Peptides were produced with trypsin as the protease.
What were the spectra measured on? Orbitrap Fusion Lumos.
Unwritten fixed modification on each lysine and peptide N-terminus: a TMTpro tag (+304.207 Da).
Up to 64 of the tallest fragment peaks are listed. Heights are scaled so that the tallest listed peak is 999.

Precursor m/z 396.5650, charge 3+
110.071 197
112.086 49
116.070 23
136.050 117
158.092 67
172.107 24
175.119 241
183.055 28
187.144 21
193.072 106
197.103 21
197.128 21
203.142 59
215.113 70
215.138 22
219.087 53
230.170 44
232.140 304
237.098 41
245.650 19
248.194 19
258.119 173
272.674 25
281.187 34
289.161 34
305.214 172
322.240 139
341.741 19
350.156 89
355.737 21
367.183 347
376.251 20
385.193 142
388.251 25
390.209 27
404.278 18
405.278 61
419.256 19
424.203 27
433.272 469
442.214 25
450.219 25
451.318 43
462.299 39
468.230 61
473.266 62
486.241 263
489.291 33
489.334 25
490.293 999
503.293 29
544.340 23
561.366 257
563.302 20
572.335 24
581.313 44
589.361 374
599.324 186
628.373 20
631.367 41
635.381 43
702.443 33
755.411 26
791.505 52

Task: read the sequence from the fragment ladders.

A neutral mass of 1186.673 Da follows from the precursor at m/z 396.5650 with charge 3+.

y ladder from the C-terminus, baseline water + proton = 19.018:
y1 175.119: +156.101 = R
y2 232.140: +57.021 = G
y3 385.193: +153.053 = H(+15.99)
y4 486.241: +101.048 = T
y5 599.324: +113.083 = L/I
y ion 755.411: +156.087 = a gap consistent with R, or G + V
What is left from the last y ion to MH+: 432.27 = Q with the terminal +304.21

Start at 1.007 (a proton) and follow the b series from the N-terminus:
b1 433.272: +432.265 = Q with the terminal +304.21
b2 490.293: +57.021 = G
b3 589.361: +99.068 = V
b4 702.443: +113.082 = L/I

The peptide QGVLTH[+15.9949]GR is the match, with a theoretical mass of 1186.674 Da. Caveat: nothing in these steps tells L from I.

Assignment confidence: 90%
Annotated peaks: {"y1": 175.119, "y2": 232.140, "y3": 385.193, "y4": 486.241, "y5": 599.324, "y7": 755.411, "b1": 433.272, "b2": 490.293, "b3": 589.361, "b4": 702.443, "y1-17": 158.092, "y2-17": 215.113, "y3-18": 367.183, "y4-18": 468.230, "y5-18": 581.313, "b2-17": 473.266, "b3-17": 572.335, "a1": 405.278, "a2": 462.299, "a3": 561.366, "LT-28 internal": 187.144, "LT-18 internal": 197.128, "LT internal": 215.138, "immonium H": 110.071, "immonium R-17": 112.086, "tag ion": 305.214}